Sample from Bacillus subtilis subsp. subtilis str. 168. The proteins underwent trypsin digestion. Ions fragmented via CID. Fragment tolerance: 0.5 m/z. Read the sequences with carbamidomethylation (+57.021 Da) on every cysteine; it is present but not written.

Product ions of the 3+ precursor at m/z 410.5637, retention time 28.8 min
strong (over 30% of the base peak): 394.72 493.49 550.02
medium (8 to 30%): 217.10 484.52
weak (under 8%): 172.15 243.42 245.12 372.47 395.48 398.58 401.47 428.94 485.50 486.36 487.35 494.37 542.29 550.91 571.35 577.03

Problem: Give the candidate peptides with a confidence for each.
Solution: MIEIEKPKIE
Probability: 99%

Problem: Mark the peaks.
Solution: 217.10 is a2, 245.12 is b2, 428.94 is y7++, 484.52 is y8-H2O++, 486.36 is y4, 493.49 is y8++, 550.02 is y9++

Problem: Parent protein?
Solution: DNA-directed RNA polymerase subunit alpha (rpoA, P20429), residues 1 to 10.